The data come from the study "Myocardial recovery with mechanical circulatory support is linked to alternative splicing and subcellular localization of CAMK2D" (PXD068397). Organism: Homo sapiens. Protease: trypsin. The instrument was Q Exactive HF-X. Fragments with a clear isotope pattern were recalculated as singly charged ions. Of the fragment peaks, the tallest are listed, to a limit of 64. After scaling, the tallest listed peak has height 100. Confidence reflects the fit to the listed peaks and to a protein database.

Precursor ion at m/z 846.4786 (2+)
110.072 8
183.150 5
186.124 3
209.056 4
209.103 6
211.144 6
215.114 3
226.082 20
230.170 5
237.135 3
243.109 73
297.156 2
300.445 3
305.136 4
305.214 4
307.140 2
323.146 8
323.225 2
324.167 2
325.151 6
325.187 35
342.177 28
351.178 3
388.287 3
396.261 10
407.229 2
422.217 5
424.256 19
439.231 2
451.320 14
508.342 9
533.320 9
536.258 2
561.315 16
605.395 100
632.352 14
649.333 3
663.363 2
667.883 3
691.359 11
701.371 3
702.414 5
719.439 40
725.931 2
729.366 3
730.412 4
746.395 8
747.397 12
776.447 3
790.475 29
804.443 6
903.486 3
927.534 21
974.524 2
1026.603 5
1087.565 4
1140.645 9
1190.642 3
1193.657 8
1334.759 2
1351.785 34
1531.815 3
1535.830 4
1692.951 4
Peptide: NQVPINVHANPGK(+304.21) 0.99
Chemical formula: C68[13C]7H123N21[15N]2O21; Calculated mass: 1690.9439 Da; Share of listed intensity explained: 75%; Bonds covered: 11 of 12; Source protein: Myomesin-1 (MYOM1, P52179); Precursor neutral mass: 1690.943 Da
Assignments: 110.072: imm. H | 183.150: int(PI-CO) | 209.103: int(HA) | 211.144: int(PI) | 215.114: a2 | 226.082: b2-NH3 | 237.135: int(VH) | 243.109: b2 | 305.214: cleaved tag | 323.146: int(HAN) | 324.167: b3-H2O | 325.151: b3-NH3 | 325.187: int(QVP) | 342.177: b3 | 351.178: int(NVH) | 422.217: int(NVHA) | 424.256: int(VPIN) | 439.231: b4 | 451.320: y1 | 508.342: y2 | 561.315: int(PINVH) | 605.395: y3 | 632.352: int(PINVHA) | 649.333: b6-NH3 | 702.414: y4-NH3 | 719.439: y4 | 790.475: y5 | 927.534: y6 | 1026.603: y7 | 1087.565: b10 | 1140.645: y8